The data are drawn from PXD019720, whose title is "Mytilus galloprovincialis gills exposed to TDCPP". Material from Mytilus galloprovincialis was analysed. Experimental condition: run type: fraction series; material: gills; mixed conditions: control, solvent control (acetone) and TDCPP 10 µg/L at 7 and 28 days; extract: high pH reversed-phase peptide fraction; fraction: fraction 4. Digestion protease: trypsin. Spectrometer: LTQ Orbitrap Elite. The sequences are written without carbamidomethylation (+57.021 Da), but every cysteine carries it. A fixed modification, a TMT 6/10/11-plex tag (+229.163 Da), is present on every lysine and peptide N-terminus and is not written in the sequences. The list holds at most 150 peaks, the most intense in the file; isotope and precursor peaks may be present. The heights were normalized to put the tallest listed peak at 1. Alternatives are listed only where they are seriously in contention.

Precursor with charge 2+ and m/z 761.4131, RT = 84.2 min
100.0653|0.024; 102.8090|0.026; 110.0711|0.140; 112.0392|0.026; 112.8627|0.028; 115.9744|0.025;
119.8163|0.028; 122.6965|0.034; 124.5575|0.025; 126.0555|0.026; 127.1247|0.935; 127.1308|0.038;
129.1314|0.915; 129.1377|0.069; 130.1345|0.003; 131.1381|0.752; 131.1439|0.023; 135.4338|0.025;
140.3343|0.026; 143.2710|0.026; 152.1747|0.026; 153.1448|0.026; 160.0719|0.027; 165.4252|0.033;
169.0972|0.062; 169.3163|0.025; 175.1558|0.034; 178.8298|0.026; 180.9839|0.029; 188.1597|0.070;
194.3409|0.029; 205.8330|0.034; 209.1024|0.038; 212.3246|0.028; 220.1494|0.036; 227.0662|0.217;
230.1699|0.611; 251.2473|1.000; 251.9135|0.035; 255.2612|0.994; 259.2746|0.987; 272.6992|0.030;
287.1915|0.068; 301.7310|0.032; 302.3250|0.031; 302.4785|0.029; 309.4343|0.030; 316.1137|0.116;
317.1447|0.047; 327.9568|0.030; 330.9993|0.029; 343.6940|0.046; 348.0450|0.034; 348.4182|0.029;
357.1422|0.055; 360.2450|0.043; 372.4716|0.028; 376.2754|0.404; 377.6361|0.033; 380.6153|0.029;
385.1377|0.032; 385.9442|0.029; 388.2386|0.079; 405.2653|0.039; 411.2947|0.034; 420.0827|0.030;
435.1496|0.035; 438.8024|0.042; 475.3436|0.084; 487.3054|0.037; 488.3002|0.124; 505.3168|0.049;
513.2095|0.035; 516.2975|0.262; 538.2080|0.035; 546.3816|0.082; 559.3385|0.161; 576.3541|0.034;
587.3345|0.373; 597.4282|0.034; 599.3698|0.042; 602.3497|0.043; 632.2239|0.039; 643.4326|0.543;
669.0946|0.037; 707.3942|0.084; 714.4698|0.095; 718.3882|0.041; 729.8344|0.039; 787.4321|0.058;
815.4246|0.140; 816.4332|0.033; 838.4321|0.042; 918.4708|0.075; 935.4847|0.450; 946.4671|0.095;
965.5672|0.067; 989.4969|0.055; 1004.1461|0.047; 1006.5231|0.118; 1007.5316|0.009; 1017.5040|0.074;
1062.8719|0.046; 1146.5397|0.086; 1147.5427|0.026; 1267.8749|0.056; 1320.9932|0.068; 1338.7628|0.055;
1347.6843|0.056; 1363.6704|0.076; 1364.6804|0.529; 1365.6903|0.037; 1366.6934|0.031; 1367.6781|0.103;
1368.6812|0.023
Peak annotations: y1 +K 376.2754 | y2 +E 505.3168 | y3 +A 576.3541 | y4 +M 707.3942 | y5 +M 838.4321 | y6 +P 935.4847 | y7 +A 1006.5231 | b1 +G 287.1915 | b2 +T 388.2386 | b3 +Q 516.2975 | b4 +A 587.3345 | b6 +PM 815.4246 | b7 +M 946.4671 | b8 +A 1017.5040 | b9 +E 1146.5397 | y2-H2O 487.3054 | y7-NH3 989.4969 | a2 360.2450 | a3 488.3002 | a4 559.3385 | a6 787.4321 | a7 918.4708 | cleaved tag 230.1699 | reporter ion 127.1247 | reporter ion 127.1308 | reporter ion 129.1314 | reporter ion 129.1377 | reporter ion 130.1345 | reporter ion 131.1381 | reporter ion 131.1439 | b6 isotope 816.4332 | y7 isotope 1007.5316 | b9 isotope 1147.5427
Call: GTQAPMMAEK (0.99)
Modifications: only the fixed ones
Molecular formula: C59[13C]8H114N14[15N]2O19S2
Precursor error: +1.3 ppm
Matched intensity: 46%
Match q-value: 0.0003
Protein: Adenylate kinase (MGAL_10B014075, A0A8B6GKD6)
Neutral mass: 1520.812 Da